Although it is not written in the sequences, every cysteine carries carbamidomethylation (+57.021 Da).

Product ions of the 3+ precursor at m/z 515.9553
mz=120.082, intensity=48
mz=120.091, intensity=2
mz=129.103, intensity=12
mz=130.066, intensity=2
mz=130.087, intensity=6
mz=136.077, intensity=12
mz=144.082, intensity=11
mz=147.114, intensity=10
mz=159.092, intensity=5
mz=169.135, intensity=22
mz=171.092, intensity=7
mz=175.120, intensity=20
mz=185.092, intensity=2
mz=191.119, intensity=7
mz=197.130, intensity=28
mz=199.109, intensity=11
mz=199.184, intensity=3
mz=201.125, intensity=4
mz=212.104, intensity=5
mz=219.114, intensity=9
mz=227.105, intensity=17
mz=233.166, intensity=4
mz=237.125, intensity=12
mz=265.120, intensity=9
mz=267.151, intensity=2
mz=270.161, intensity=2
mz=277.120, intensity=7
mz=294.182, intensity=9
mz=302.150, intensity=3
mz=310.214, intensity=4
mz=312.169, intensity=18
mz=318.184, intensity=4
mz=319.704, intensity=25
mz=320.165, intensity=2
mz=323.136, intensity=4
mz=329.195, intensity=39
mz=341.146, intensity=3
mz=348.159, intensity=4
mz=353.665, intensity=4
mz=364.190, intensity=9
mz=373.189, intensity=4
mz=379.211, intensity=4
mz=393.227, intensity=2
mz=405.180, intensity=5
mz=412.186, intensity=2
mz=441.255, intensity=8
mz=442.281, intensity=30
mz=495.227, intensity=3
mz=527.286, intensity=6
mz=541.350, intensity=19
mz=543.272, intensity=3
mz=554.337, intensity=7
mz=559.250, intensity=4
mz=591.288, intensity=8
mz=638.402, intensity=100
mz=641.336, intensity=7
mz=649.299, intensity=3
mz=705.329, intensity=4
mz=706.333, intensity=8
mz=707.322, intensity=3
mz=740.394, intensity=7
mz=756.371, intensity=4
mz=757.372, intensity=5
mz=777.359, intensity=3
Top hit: FAFEQTAIPVIPGR
Confidence: confident, 99%
Modified residues: none; Elemental formula: C73H112N18O19; Calculated monoisotopic mass: 1544.8351 Da; Precursor mass error: +5.8 ppm; Intensity explained: 59%; Cleavages seen: 7 of 13; Measured neutral mass: 1544.844 Da; Order not fixed by the main ion series: F1-A2, F3-E4, Q5-I8, P12-G13
Matched peaks:
- 120.082: immonium F
- 169.135: int. PV-CO
- 175.120: y1+
- 191.119: a2+
- 197.130: int. PV
- 219.114: b2+
- 277.120: int. FE
- 310.214: int. IPV
- 312.169: y3-NH3+
- 319.704: y6++
- 329.195: y3+
- 348.159: int. AFE
- 405.180: int. FEQ
- 442.281: y4+
- 495.227: b4+
- 541.350: y5+
- 638.402: y6+
- 777.359: b7-H2O+

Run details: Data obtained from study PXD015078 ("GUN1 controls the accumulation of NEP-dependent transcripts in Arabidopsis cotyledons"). Species: Arabidopsis thaliana. Conditions of this sample: strain: Col-0; genotype: wild type; material: seedlings (cotyledons); treatment: lincomycin; time: 6 days after sowing; extract: soluble protein fraction. For digestion, trypsin was used. Spectra were acquired on Q Exactive.